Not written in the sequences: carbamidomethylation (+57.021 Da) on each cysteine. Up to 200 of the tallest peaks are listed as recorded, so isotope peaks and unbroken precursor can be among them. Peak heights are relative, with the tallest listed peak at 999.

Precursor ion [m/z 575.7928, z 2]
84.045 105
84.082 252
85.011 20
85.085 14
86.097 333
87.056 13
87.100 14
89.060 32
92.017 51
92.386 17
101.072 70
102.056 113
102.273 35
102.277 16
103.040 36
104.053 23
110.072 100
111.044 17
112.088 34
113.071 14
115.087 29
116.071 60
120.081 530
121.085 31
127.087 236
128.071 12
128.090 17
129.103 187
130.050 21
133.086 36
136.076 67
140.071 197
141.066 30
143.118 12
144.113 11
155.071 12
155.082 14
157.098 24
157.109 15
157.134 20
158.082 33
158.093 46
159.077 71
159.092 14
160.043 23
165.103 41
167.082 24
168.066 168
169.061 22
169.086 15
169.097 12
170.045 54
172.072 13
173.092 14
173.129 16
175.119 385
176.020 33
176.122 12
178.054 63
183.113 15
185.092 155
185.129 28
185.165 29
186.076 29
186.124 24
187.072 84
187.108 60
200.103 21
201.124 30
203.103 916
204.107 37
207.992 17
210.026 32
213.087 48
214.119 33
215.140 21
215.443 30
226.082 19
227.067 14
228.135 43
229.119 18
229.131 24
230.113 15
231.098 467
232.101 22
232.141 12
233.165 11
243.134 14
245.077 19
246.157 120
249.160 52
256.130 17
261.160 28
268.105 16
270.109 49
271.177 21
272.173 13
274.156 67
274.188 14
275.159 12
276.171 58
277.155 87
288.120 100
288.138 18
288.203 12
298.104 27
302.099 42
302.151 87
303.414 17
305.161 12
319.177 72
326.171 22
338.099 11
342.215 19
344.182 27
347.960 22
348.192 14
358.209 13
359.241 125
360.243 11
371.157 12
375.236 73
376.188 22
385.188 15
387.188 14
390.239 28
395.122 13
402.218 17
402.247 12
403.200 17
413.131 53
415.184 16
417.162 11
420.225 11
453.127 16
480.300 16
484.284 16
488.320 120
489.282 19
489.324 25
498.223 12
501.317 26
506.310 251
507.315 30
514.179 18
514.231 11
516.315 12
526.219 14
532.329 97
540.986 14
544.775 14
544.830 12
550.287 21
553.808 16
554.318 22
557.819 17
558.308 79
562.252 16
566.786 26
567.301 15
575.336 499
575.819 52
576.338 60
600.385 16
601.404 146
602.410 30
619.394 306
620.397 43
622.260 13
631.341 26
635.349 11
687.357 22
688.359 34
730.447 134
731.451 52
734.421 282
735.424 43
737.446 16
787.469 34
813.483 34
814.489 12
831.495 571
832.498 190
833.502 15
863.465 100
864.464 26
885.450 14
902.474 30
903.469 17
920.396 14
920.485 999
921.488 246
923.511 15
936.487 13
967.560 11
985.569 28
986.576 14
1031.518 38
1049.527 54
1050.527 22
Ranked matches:
* TEGEDLFLAR 99%
Modifications: none; Elemental formula: C50H79N13O18; Share of listed intensity explained: 51%; Cleavages seen: 9 of 9; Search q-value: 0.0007; Protein match: Putative NADH-quinone oxidoreductase, subunit G (NITINOP_1111, A0A0S4KUI4); Protein positions: 88-97; Precursor neutral mass: 1149.571 Da
Identified fragments: E-H2O immonium (84.045); L/I immonium (86.097); L/I immonium 13C (87.100); E immonium (102.056); R-NH3 immonium (112.088); F immonium (120.081); F immonium 13C (121.085); y1-H2O+ (157.109); internal LA-CO (157.134); y1-NH3+ (158.093); internal EG-CO (159.077); internal EG-H2O (169.061); y1+ (175.119); y1+ 13C (176.122); internal LA (185.129); internal EG (187.072); internal DL-CO (201.124); a2+ (203.103); a2+ 13C (204.107); b2-H2O+ (213.087); internal ED-H2O (227.067); internal DL (229.119); y2-NH3+ (229.131); b2+ (231.098); b2+ 13C (232.101); internal LF-CO (233.165); internal ED (245.077); y2+ (246.157); internal LF (261.160); b3-H2O+ (270.109); b3+ (288.120); internal GED (302.099); y3-NH3+ (342.215); y3+ (359.241); y3+ 13C (360.243); internal DLF (376.188); internal GEDL (415.184); b4+ (417.162); y4-NH3+ (489.282); y4+ (506.310); y4+ 13C (507.315); b5-H2O+ (514.179); p-H2O++ (566.786); y5+ (619.394); y5+ 13C (620.397); y6+ (734.421); y6+ 13C (735.424); y7+ (863.465); y7+ 13C (864.464); y8-H2O+ (902.474); y8-H2O+ 13C (903.469); y8+ (920.485); y8+ 13C (921.488); y9-H2O+ (1031.518); y9+ (1049.527); y9+ 13C (1050.527)

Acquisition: Biological source: Candidatus Nitrospira inopinata. Enzymatic digestion was performed using trypsin. MS instrument: Q Exactive HF | fragmentation: HCD.